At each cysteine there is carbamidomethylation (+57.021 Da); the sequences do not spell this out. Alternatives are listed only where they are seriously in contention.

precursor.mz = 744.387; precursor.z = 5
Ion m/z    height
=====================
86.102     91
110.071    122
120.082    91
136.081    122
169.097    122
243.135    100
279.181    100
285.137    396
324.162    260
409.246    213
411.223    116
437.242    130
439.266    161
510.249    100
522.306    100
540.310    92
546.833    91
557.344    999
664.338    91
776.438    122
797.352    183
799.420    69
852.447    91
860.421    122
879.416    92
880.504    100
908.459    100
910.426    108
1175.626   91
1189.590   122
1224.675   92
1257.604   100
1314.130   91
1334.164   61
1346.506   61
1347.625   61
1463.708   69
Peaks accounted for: y5 557.344 | y5(2+) 279.181 | y10(2+) 546.833 | y14(3+) 540.310 | b2 285.137 | b5 797.352 | b6 910.426 | b21(3+) 908.459 | int. PA 169.097 | int. EI 243.135 | int. LPPE 437.242 | imm H 110.071 | imm F 120.082
Sequence: HFYWYLTNEGIQYLRDYLHLPPEIVPATLR
Assignment confidence: tentative, 60%
Precursor neutral mass: 3716.899 Da

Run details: Sample source (organism): Homo sapiens. Shotgun proteome profiling of a human induced pluripotent stem cell line using a long monolithic silica C18 column without prefractionation. Replicate injections were measured to build a protein database; no experimental comparison is designed. Conditions of this sample: material: induced pluripotent stem cells; strain: 32R1-P32. Digest: trypsin. Spectra from TripleTOF 5600.